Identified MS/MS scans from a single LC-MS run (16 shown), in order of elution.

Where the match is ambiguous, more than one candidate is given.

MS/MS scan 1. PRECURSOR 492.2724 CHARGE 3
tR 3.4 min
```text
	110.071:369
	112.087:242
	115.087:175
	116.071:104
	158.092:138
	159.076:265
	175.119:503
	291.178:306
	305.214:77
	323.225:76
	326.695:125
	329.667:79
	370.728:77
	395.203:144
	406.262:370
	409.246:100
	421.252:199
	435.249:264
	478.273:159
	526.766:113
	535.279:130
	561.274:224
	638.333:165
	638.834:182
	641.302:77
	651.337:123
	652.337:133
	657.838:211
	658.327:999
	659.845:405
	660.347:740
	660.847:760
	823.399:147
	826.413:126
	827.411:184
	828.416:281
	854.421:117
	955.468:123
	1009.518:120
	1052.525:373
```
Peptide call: [TMTpro]-TPTGRPGGGGGTR
Certainty: 0.90
Formula: C54[13C]7H104N20[15N]2O20
Monoisotopic mass: 1473.7973 Da
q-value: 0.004
From protein: Serum response factor (Srf, Q9JM73)
Protein positions: 25-37
Taxon: Mus musculus
Precursor neutral mass: 1473.795 Da
Labelled peaks: 175.119 [y1+ +R], 561.274 [y7+], 658.327 [y8+ +P], 329.667 [y8++], 535.279 [y12++], 406.262 [b1+ +[TMTpro]-T], 409.246 [b5++], 158.092 [y1-NH3+], 641.302 [y8-NH3+], 854.421 [y10-NH3+], 955.468 [y11-NH3+], 1052.525 [y12-NH3+], 526.766 [y12-NH3++], 112.087 [R-NH3 immonium], 305.214 [whole tag]

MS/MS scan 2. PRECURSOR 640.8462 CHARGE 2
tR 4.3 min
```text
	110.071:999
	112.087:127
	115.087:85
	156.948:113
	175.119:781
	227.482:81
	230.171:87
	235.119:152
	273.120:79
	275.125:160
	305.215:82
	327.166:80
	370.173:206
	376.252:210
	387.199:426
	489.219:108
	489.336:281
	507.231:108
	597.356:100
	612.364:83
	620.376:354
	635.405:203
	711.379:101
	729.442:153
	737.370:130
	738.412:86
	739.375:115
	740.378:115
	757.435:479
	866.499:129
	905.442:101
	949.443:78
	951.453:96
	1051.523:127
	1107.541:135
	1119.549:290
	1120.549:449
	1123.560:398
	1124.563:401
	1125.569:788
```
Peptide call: [TMTpro]-ALMHHPDR
Certainty: 0.98
Formula: C49[13C]7H90N16[15N]2O14S
Monoisotopic mass: 1279.6780 Da
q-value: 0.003
From protein: DnaJ homolog subfamily C member 7 (Dnajc7, Q9QYI3)
Protein positions: 405-412
Taxon: Mus musculus
Precursor neutral mass: 1279.678 Da
Labelled peaks: 175.119 [y1+ +R], 387.199 [y3+ +PD], 905.442 [y7+], 376.252 [b1+ +[TMTpro]-A], 489.336 [b2+ +L], 620.376 [b3+ +M], 757.435 [b4+ +H], 273.120 [y2-NH3+], 370.173 [y3-NH3+], 507.231 [y4-NH3+], 729.442 [a4+], 235.119 [internal-HP], 275.125 [internal-HH], 110.071 [H immonium], 112.087 [R-NH3 immonium], 305.215 [whole tag]

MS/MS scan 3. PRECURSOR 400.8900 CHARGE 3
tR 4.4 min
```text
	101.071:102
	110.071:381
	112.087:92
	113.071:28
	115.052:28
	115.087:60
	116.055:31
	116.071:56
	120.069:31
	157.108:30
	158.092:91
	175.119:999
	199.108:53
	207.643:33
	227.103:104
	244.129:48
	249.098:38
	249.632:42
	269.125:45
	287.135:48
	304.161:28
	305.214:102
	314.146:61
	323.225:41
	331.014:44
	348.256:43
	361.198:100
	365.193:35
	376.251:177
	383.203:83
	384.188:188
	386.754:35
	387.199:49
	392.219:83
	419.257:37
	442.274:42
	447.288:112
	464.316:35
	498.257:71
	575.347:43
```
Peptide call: [TMTpro]-AAQQHWR
Certainty: 0.98
Formula: C47[13C]7H82N16[15N]2O13
Monoisotopic mass: 1199.6484 Da
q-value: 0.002
From protein: Centrosomal protein of 164 kDa (Cep164, Q5DU05)
Protein positions: 1120-1126
Taxon: Mus musculus
Precursor neutral mass: 1199.648 Da
Labelled peaks: 175.119 [y1+ +R], 361.198 [y2+ +W], 498.257 [y3+ +H], 249.632 [y3++], 376.251 [b1+ +[TMTpro]-A], 447.288 [b2+ +A], 575.347 [b3+ +Q], 157.108 [y1-H2O+], 158.092 [y1-NH3+], 348.256 [a1+], 101.071 [Q immonium], 110.071 [H immonium], 112.087 [R-NH3 immonium], 305.214 [whole tag]

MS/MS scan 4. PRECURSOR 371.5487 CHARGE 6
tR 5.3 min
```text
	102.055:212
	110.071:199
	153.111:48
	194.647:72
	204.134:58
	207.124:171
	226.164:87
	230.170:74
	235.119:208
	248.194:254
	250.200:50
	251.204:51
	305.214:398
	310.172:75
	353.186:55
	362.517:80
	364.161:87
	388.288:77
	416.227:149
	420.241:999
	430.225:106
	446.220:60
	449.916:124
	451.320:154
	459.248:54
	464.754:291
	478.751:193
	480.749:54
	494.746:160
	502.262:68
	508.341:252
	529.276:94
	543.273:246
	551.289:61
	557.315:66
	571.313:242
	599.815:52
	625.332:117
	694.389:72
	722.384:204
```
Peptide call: [TMTpro]-DPPHRPHPHELVGK[TMTpro]
Certainty: 0.90
Formula: C88[13C]14H160N26[15N]4O25
Monoisotopic mass: 2223.2522 Da
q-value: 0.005
From protein: Transcription factor p65 (Rela, Q04207)
Protein positions: 80-93
Taxon: Mus musculus
Precursor neutral mass: 2223.249 Da
Labelled peaks: 451.320 [y1+ +K[TMTpro]], 226.164 [y1++], 508.341 [y2+ +G], 420.241 [b1+ +[TMTpro]-D], 571.313 [b7++], 459.248 [b9+++ +PH], 502.262 [b10+++ +E], 364.161 [internal-PHE], 625.332 [internal-PHRPH], 722.384 [internal-PPHRPH], 102.055 [E immonium], 110.071 [H immonium], 305.214 [whole tag]

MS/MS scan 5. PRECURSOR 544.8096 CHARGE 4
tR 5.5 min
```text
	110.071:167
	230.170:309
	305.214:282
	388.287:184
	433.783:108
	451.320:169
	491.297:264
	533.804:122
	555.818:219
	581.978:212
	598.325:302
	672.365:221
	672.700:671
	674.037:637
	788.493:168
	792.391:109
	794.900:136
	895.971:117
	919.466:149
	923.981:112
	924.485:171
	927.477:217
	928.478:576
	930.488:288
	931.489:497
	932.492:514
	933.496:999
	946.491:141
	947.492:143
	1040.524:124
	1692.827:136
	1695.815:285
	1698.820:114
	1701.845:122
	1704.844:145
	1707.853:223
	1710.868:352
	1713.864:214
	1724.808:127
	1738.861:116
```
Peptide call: [TMTpro]-EK[TMTpro]DEC[Carbamidomethyl]TPTRK[TMTpro]
Certainty: 0.90
Formula: C74[13C]21H161N19[15N]6O29S
Monoisotopic mass: 2175.2139 Da
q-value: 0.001
From protein: U2 snRNP-associated SURP motif-containing protein (U2surp, Q6NV83)
Protein positions: 914-923
Taxon: Mus musculus
Precursor neutral mass: 2175.209 Da
Labelled peaks: 451.320 [y1+ +K[TMTpro]], 533.804 [y6++], 598.325 [y7++ +E], 433.783 [b2++ +[TMTpro]-EK[TMTpro]], 491.297 [b3++ +D], 555.818 [b4++ +E], 788.493 [y4-NH3+], 305.214 [whole tag]

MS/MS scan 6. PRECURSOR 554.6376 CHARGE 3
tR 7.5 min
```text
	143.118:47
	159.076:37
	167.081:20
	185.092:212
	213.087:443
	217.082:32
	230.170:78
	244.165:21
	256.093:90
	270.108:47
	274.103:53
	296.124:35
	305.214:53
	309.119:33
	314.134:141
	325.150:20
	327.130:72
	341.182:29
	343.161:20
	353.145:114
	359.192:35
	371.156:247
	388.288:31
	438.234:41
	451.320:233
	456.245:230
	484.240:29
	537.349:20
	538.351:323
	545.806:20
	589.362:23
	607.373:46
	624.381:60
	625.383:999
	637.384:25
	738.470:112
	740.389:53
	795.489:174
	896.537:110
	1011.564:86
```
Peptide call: [TMTpro]-YGTNPSTGEK[TMTpro]
Certainty: 0.90
Formula: C60[13C]14H118N14[15N]4O24
Monoisotopic mass: 1660.8917 Da
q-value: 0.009
From protein: RING-type E3 ubiquitin-protein ligase PPIL2 (Ppil2, Q9D787)
Protein positions: 73-82
Taxon: Mus musculus
Precursor neutral mass: 1660.891 Da
Labelled peaks: 451.320 [y1+ +K[TMTpro]], 637.384 [y3+ +GE], 740.389 [b4+], 305.214 [whole tag]

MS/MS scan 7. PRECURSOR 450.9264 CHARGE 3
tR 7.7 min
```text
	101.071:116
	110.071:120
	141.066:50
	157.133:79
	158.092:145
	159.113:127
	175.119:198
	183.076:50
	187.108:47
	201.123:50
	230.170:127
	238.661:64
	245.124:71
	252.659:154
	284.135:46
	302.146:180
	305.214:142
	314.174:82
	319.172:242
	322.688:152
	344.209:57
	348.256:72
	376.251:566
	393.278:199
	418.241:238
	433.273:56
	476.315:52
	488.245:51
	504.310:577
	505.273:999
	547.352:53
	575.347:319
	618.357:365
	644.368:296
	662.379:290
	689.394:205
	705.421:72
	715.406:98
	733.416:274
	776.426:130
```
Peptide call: [TMTpro]-AQASAISVGSR
Certainty: 0.99
Formula: C50[13C]7H100N16[15N]2O19
Monoisotopic mass: 1349.7588 Da
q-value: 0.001
From protein: Tubulin-folding cofactor B (Tbcb, Q9D1E6)
Protein positions: 154-164
Taxon: Mus musculus
Precursor neutral mass: 1349.757 Da
Labelled peaks: 175.119 [y1+ +R], 319.172 [y3+ +GS], 418.241 [y4+ +V], 505.273 [y5+ +S], 618.357 [y6+ +I], 689.394 [y7+ +A], 776.426 [y8+ +S], 376.251 [b1+ +[TMTpro]-A], 504.310 [b2+ +Q], 575.347 [b3+ +A], 662.379 [b4+ +S], 733.416 [b5+ +A], 158.092 [y1-NH3+], 245.124 [y2-NH3+], 302.146 [y3-NH3+], 488.245 [y5-NH3+], 644.368 [b4-H2O+], 715.406 [b5-H2O+], 348.256 [a1+], 476.315 [a2+], 547.352 [a3+], 705.421 [a5+], 159.113 [internal-SV-CO], 187.108 [internal-SV], 201.123 [internal-IS], 101.071 [Q immonium], 305.214 [whole tag]

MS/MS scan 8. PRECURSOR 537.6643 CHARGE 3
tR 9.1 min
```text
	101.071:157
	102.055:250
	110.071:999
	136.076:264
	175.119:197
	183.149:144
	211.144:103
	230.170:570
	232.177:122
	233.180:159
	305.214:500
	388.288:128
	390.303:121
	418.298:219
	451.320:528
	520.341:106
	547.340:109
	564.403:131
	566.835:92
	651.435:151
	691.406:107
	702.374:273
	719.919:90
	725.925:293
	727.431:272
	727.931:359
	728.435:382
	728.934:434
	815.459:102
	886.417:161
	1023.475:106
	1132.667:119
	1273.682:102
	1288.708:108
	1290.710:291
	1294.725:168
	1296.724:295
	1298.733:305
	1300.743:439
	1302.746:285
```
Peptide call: [TMTpro]-EREIQSLK[TMTpro]
Certainty: 0.90
Formula: C58[13C]14H125N15[15N]4O21
Monoisotopic mass: 1609.9649 Da
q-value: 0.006
From protein: Golgin subfamily A member 3 (Golga3, P55937)
Protein positions: 1293-1300
Taxon: Mus musculus
Precursor neutral mass: 1609.971 Da
Labelled peaks: 451.320 [y1+ +K[TMTpro]], 564.403 [y2+ +L], 651.435 [y3+ +S], 702.374 [b3-NH3+], 815.459 [b4-NH3+], 691.406 [a3+], 101.071 [Q immonium], 102.055 [E immonium], 305.214 [whole tag]

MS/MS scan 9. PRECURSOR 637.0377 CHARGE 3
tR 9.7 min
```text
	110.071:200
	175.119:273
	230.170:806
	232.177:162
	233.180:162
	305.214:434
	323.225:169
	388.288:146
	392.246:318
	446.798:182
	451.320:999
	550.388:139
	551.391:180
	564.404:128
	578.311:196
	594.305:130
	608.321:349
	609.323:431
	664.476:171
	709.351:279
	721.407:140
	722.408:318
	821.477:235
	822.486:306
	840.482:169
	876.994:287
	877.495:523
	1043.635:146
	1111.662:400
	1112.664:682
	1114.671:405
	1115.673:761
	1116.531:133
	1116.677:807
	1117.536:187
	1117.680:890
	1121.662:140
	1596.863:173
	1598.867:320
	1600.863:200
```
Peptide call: [TMTpro]-SGPELGGDATIRK[TMTpro]
Certainty: 0.85
Formula: C70[13C]14H143N19[15N]4O26
Monoisotopic mass: 1908.0926 Da
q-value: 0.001
Precursor neutral mass: 1908.091 Da
Labelled peaks: 451.320 [y1+ +K[TMTpro]], 446.798 [y5++], 1121.662 [y8+ +GGD], 392.246 [b1+ +[TMTpro]-S], 722.408 [y11-NH3++], 305.214 [whole tag]

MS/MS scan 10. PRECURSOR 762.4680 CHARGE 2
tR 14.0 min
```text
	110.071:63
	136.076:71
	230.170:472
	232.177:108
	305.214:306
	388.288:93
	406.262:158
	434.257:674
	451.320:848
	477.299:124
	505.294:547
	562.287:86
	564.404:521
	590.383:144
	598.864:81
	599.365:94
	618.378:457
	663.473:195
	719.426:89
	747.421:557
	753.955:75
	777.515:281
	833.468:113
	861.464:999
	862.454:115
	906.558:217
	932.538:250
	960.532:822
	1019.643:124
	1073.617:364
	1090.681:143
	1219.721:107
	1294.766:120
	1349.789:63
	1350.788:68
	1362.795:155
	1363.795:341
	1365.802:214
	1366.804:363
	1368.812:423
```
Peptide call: [TMTpro]-EALENVIK[TMTpro]
Certainty: 0.99
Formula: C56[13C]14H120N12[15N]4O20
Monoisotopic mass: 1522.9216 Da
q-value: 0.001
From protein: HEAT repeat-containing protein 1 (Heatr1, G3X9B1)
Protein positions: 642-649
Taxon: Mus musculus
Precursor neutral mass: 1522.921 Da
Labelled peaks: 451.320 [y1+ +K[TMTpro]], 564.404 [y2+ +I], 663.473 [y3+ +V], 777.515 [y4+ +N], 906.558 [y5+ +E], 1019.643 [y6+ +L], 1090.681 [y7+ +A], 434.257 [b1+ +[TMTpro]-E], 505.294 [b2+ +A], 618.378 [b3+ +L], 747.421 [b4+ +E], 861.464 [b5+ +N], 960.532 [b6+ +V], 1073.617 [b7+ +I], 406.262 [a1+], 477.299 [a2+], 590.383 [a3+], 719.426 [a4+], 833.468 [a5+], 932.538 [a6+], 753.955 [precursor-NH3++], 305.214 [whole tag]

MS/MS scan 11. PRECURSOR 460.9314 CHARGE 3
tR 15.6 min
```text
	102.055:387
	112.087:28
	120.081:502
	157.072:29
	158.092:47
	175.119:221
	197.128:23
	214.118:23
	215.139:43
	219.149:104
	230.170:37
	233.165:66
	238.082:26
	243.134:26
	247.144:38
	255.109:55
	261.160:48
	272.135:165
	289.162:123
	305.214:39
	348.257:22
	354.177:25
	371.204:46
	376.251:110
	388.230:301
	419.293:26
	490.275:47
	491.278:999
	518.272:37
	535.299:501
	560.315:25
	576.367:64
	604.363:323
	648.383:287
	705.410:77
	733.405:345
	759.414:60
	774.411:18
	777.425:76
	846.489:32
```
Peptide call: [TMTpro]-ADIELFVNR
Certainty: 0.99
Formula: C56[13C]7H102N14[15N]2O18
Monoisotopic mass: 1379.7734 Da
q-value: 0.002
From protein: Transmembrane 9 superfamily member 2 (Tm9sf2, P58021)
Protein positions: 57-65
Taxon: Mus musculus
Precursor neutral mass: 1379.772 Da
Labelled peaks: 175.119 [y1+ +R], 289.162 [y2+ +N], 388.230 [y3+ +V], 535.299 [y4+ +F], 648.383 [y5+ +L], 777.425 [y6+ +E], 376.251 [b1+ +[TMTpro]-A], 491.278 [b2+ +D], 604.363 [b3+ +I], 733.405 [b4+ +E], 846.489 [b5+ +L], 158.092 [y1-NH3+], 272.135 [y2-NH3+], 371.204 [y3-NH3+], 518.272 [y4-NH3+], 759.414 [y6-H2O+], 348.257 [a1+], 576.367 [a3+], 705.410 [a4+], 214.118 [internal-VN], 215.139 [internal-IE-CO], 219.149 [internal-FV-CO], 233.165 [internal-LF-CO], 243.134 [internal-IE], 247.144 [internal-FV], 261.160 [internal-LF], 102.055 [E immonium], 112.087 [R-NH3 immonium], 120.081 [F immonium], 305.214 [whole tag]

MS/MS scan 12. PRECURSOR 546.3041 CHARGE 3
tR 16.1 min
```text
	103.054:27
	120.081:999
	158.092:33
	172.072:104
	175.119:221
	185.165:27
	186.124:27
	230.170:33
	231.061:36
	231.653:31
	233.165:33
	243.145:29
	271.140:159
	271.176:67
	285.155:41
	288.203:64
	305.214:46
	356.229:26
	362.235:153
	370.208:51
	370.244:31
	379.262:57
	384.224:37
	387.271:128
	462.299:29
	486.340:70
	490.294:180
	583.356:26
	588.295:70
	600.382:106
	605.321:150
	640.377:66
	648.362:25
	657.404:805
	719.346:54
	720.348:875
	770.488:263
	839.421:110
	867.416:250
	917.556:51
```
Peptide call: [TMTpro]-GQDDFLGNVVLR
Certainty: 0.99
Formula: C66[13C]7H118N18[15N]2O22
Monoisotopic mass: 1635.8905 Da
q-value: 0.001
From protein: Protein unc-13 homolog D (Unc13d, B2RUP2)
Protein positions: 237-248
Taxon: Mus musculus
Precursor neutral mass: 1635.890 Da
Labelled peaks: 175.119 [y1+ +R], 288.203 [y2+ +L], 387.271 [y3+ +V], 486.340 [y4+ +V], 600.382 [y5+ +N], 657.404 [y6+ +G], 770.488 [y7+ +L], 917.556 [y8+ +F], 362.235 [b1+ +[TMTpro]-G], 490.294 [b2+ +Q], 605.321 [b3+ +D], 720.348 [b4+ +D], 867.416 [b5+ +F], 158.092 [y1-NH3+], 271.176 [y2-NH3+], 370.244 [y3-NH3+], 583.356 [y5-NH3+], 640.377 [y6-NH3+], 588.295 [b3-NH3+], 462.299 [a2+], 839.421 [a5+], 172.072 [internal-GN], 231.061 [internal-DD], 271.140 [internal-GNV], 285.155 [internal-LGN], 370.208 [internal-GNVV], 384.224 [internal-LGNV], 120.081 [F immonium], 305.214 [whole tag]

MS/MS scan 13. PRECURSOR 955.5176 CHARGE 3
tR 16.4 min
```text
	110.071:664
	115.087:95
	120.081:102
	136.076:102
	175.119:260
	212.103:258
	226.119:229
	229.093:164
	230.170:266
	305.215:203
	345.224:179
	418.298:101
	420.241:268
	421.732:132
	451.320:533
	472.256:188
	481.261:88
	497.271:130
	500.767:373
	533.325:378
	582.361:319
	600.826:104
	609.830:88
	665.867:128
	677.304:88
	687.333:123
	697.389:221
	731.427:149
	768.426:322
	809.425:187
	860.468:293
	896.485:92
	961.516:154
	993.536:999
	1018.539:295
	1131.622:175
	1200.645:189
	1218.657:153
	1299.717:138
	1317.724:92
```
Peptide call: [TMTpro]-DLPTETGLSVINNNVPQADMK[TMTpro]
Certainty: 0.99
Formula: C111[13C]14H208N28[15N]4O41S
Monoisotopic mass: 2863.5247 Da
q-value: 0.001
From protein: A-kinase anchor protein 13 (Akap13, E9Q394)
Protein positions: 1168-1188
Taxon: Mus musculus
Precursor neutral mass: 2863.531 Da
Labelled peaks: 451.320 [y1+ +K[TMTpro]], 582.361 [y2+ +M], 697.389 [y3+ +D], 768.426 [y4+ +A], 896.485 [y5+ +Q], 993.536 [y6+ +P], 497.271 [y6++], 420.241 [b1+ +[TMTpro]-D], 533.325 [b2+ +L], 731.427 [b4+ +PT], 860.468 [b5+ +E], 961.516 [b6+ +T], 1018.539 [b7+ +G], 1131.622 [b8+ +L], 1218.657 [b9+ +S], 1317.724 [b10+ +V], 1200.645 [b9-H2O+], 1299.717 [b10-H2O+], 226.119 [internal-PQ], 229.093 [internal-NN], 305.215 [whole tag]

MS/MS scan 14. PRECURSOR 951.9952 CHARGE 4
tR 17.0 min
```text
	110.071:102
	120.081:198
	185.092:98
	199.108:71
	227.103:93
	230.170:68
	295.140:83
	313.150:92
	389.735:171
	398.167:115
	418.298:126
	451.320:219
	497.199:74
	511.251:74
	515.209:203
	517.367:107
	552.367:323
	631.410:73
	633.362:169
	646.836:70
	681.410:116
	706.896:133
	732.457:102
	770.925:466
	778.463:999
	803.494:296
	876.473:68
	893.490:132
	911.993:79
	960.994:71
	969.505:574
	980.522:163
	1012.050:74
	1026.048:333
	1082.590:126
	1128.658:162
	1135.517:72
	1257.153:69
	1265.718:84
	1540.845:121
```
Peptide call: [TMTpro]-LVNTAPVEHFQPNADLIFSDPSQSDPETK[TMTpro]
Certainty: 0.99
Formula: C157[13C]14H264N38[15N]4O55
Monoisotopic mass: 3803.9503 Da
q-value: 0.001
From protein: F-BAR domain only protein 1 (Fcho1, Q8K285)
Protein positions: 664-692
Taxon: Mus musculus
Precursor neutral mass: 3803.952 Da
Labelled peaks: 451.320 [y1+ +K[TMTpro]], 552.367 [y2+ +T], 681.410 [y3+ +E], 778.463 [y4+ +P], 389.735 [y4++], 893.490 [y5+ +D], 980.522 [y6+ +S], 646.836 [y9++ +PSQ], 418.298 [b1+ +[TMTpro]-L], 517.367 [b2+ +V], 631.410 [b3+ +N], 732.457 [b4+ +T], 803.494 [b5+ +A], 1128.658 [b8+ +PVE], 1265.718 [b9+ +H], 633.362 [b9++], 706.896 [b10++ +F], 1540.845 [b11+ +Q], 770.925 [b11++], 876.473 [b13++ +PN], 911.993 [b14++ +A], 969.505 [b15++ +D], 1026.048 [b16++ +L], 1082.590 [b17++ +I], 1257.153 [b20++ +FSD], 960.994 [b15-NH3++], 185.092 [internal-PS], 199.108 [internal-PE-CO], 227.103 [internal-PE], 295.140 [internal-PSQ-H2O], 313.150 [internal-PSQ], 398.167 [internal-PNAD], 511.251 [internal-PNADL], 515.209 [internal-PSQSD], 110.071 [H immonium], 120.081 [F immonium]

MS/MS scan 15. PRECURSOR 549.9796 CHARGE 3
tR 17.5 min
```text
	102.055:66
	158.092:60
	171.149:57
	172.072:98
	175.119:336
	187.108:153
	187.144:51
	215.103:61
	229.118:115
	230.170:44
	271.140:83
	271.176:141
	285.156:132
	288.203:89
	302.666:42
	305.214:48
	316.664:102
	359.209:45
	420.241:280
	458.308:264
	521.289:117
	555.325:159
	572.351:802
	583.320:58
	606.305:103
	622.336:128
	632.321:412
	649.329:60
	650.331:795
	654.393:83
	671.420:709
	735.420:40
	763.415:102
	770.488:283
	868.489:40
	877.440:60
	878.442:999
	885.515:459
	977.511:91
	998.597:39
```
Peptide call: [TMTpro]-DETLDVVNGLLR
Certainty: 0.98
Formula: C65[13C]7H123N17[15N]2O24
Monoisotopic mass: 1646.9164 Da
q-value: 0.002
From protein: 7-methylguanosine phosphate-specific 5'-nucleotidase (Nt5c3b, Q3UFY7)
Protein positions: 275-286
Taxon: Mus musculus
Precursor neutral mass: 1646.917 Da
Labelled peaks: 175.119 [y1+ +R], 288.203 [y2+ +L], 458.308 [y4+ +GL], 572.351 [y5+ +N], 671.420 [y6+ +V], 770.488 [y7+ +V], 885.515 [y8+ +D], 998.597 [y9+ +L], 420.241 [b1+ +[TMTpro]-D], 650.331 [b3+ +ET], 763.415 [b4+ +L], 878.442 [b5+ +D], 977.511 [b6+ +V], 158.092 [y1-NH3+], 271.176 [y2-NH3+], 555.325 [y5-NH3+], 654.393 [y6-NH3+], 868.489 [y8-NH3+], 632.321 [b3-H2O+], 521.289 [a2+], 622.336 [a3+], 735.420 [a4+], 172.072 [internal-NG], 187.108 [internal-DV-CO], 215.103 [internal-DV], 229.118 [internal-LD], 271.140 [internal-VNG], 285.156 [internal-NGL], 102.055 [E immonium], 305.214 [whole tag]

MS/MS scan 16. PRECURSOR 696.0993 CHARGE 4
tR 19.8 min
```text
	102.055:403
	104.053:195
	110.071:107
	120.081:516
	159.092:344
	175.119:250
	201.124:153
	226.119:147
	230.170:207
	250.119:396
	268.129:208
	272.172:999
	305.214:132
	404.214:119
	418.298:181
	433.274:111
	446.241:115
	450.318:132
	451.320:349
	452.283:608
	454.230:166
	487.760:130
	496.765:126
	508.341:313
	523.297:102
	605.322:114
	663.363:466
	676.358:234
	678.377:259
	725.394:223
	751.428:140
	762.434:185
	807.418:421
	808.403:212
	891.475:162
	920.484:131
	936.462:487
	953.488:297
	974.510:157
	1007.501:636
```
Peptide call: [TMTpro]-QTEVETVMSEVSGFPMPQLDPR
Certainty: 0.90
Formula: C114[13C]7H194N28[15N]2O40S2
Monoisotopic mass: 2780.3686 Da
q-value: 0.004
From protein: Bystin (Bysl, O54825)
Protein positions: 158-179
Taxon: Mus musculus
Precursor neutral mass: 2780.368 Da
Labelled peaks: 175.119 [y1+ +R], 272.172 [y2+ +P], 725.394 [y6+], 953.488 [y8+ +PM], 433.274 [b1+ +[TMTpro]-Q], 663.363 [b3+ +TE], 762.434 [b4+ +V], 891.475 [b5+ +E], 936.462 [y8-NH3+], 974.510 [b6-H2O+], 454.230 [internal-PQLD], 102.055 [E immonium], 104.053 [M immonium], 120.081 [F immonium], 305.214 [whole tag]

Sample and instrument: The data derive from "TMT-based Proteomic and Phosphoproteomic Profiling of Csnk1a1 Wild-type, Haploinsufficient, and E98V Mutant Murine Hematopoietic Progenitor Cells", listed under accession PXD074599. Material from Mus musculus was analysed. The study profiles the proteome and phosphoproteome of murine hematopoietic progenitor cells carrying different Csnk1a1 genotypes: wild type, heterozygous floxed, Cre-excised haploinsufficient (modelling del(5q) MDS) and the E98V point mutant. All genotypes were multiplexed with TMTpro 16-plex labelling, and the pooled peptides were high-pH fractionated, with phosphopeptides enriched for the phosphoproteome. Sample details: material: hematopoietic progenitor cells; extract: total proteome; mixed genotypes: Csnk1a1 wild type, heterozygous floxed, haploinsufficient, E98V mutant; fraction: 28. The protein sample was treated with trypsin for digestion. Recorded with HCD fragmentation (instrument: Orbitrap Exploris 480).